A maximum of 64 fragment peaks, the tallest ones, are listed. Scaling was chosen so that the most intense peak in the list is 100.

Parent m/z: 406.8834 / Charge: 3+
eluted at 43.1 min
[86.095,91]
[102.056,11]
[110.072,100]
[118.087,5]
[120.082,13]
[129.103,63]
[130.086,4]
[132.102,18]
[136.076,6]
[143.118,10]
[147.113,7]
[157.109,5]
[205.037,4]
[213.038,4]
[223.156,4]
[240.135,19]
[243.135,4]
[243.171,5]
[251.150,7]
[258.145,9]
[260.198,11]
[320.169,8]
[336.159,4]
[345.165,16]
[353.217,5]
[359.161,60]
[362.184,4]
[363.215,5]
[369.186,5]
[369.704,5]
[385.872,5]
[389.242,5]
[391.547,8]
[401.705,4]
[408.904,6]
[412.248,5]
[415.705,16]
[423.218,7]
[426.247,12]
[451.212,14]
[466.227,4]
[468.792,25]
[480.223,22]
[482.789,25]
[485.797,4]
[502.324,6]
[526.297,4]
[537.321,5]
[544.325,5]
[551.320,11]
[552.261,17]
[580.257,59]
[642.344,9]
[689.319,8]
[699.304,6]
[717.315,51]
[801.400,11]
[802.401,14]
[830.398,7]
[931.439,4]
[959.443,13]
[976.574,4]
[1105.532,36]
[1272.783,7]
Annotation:
y1	132.102
y2	260.198
y3	389.242
y4	502.324
b2	320.169
b3	451.212
b4	580.257
b5	717.315
b5^2	359.161
b6	830.398
b6^2	415.705
b7	959.443
b7^2	480.223
y2-NH3	243.171
b5-H2O	699.304
a3	423.218
a4	552.261
a5	689.319
a6	802.401
internal HL-CO	223.156
internal EK-H2O	240.135
internal LE	243.135
internal HL	251.150
internal EK	258.145
imm(L/I)	86.095
imm(E)	102.056
imm(H)	110.072
imm(Y)	136.076
Candidate sequences: {"RYMEHLEKI": 0.99}
Chemical formula: C54H87N15O15S
Precursor error: +4.7 ppm
Backbone bonds with an ion: 7 of 8
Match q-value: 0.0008
Residues whose order the peaks leave open: R1-Y2

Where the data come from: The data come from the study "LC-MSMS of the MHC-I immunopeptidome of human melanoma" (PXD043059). Derived from Homo sapiens. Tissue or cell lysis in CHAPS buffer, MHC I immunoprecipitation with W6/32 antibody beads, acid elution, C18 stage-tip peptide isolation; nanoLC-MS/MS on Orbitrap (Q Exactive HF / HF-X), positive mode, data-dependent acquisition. Sample conditions: extract: MHC class I immunoprecipitated peptides. The peptides were not produced by a protease digestion step.